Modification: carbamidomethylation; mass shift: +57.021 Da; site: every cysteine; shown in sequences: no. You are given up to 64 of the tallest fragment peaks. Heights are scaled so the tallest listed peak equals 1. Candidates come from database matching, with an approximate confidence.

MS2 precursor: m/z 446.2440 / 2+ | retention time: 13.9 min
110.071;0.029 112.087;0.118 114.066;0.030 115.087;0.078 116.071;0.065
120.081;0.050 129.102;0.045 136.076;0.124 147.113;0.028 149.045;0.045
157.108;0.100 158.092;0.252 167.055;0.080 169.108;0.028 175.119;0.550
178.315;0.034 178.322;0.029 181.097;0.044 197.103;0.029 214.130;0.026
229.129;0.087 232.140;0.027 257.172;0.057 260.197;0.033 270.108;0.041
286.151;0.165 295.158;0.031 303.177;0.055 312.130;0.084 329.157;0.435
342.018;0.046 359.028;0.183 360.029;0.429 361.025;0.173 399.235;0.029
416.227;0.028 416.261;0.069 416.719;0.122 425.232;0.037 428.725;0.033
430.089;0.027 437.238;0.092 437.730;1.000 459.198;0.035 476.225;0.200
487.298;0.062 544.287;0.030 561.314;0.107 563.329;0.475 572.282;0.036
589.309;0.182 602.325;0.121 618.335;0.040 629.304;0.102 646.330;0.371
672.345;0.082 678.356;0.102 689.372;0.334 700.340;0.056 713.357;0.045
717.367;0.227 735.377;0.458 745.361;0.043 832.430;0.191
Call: RGDFLGAR
Confidence: 0.99
Other candidates: none
PTMs: none | Elemental formula: C38H62N14O11 | Monoisotopic mass: 890.4722 Da | Precursor mass error: +1.3 ppm | Cleavages seen: 7 of 7 | Order not fixed by the main ion series: none
Matched peaks:
- y1, 175.119
- y3, 303.177
- y4, 416.261
- y5, 563.329
- y6, 678.356
- y7, 735.377
- b2, 214.130
- b3, 329.157
- b4, 476.225
- b5, 589.309
- b5++, 295.158
- b6, 646.330
- b7, 717.367
- y1-H2O, 157.108
- y1-NH3, 158.092
- y2-NH3, 229.129
- y3-NH3, 286.151
- y4-NH3, 399.235
- b2-NH3, 197.103
- b3-NH3, 312.130
- b4-NH3, 459.198
- b5-NH3, 572.282
- b6-NH3, 629.304
- b7-NH3, 700.340
- a5, 561.314
- a6, 618.335
- a7, 689.372
- prec-H2O++, 437.238
- prec-NH3++, 437.730
- imm. R-NH3, 112.087
- imm. F, 120.081

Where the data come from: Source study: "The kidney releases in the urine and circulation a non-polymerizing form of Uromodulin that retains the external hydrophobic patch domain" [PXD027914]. Sample conditions: organism: Homo sapiens; method: Orbitrap Fusion Lumos, trypsin digest, EThcD. enzyme=trypsin. The data were collected using HCD fragmentation.